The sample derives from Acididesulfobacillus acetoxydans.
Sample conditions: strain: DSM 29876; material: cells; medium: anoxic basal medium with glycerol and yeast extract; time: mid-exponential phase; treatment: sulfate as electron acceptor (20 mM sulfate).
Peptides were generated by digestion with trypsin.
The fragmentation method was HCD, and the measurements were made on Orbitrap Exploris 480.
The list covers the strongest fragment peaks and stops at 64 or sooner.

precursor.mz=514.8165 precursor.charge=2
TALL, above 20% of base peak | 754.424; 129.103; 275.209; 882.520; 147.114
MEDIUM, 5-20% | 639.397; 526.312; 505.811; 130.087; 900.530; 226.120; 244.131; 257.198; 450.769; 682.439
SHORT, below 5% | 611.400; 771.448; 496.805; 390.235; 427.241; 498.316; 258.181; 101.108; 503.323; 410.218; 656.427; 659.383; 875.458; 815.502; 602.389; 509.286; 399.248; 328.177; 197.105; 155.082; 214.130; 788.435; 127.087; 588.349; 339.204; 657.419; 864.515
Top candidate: GRNVVLDKK
Estimated confidence: secure, 99%
Mods: none | Calculated monoisotopic mass: 1027.6138 Da | Mass error: +4.5 ppm | Cleavages seen: 7 of 8 | Taxon: Acididesulfobacillus acetoxydans | Observed mass: 1027.618 Da | Order taken from the database: G1-R2
Peak annotations:
y_1 +K	147.114
y_2 +K	275.209
y_3 +D	390.235
y_4 +L	503.323
y_5 +V	602.389
y_7 +NV	815.502
b_2 +GR	214.130
b_3 +N	328.177
b_4 +V	427.241
b_5 +V	526.312
b_6 +L	639.397
b_7 +D	754.424
b_8 +K	882.520
y_1-H2O	129.103
y_1-NH3	130.087
y_2-H2O	257.198
y_2-NH3	258.181
y_7-H2O++	399.248
b_2-NH3	197.105
b_4-NH3	410.218
b_5-NH3	509.286
b_8-H2O	864.515
a_5	498.316
a_6	611.400
precursor-H2O++	505.811
int. DK	244.131
immonium K	101.108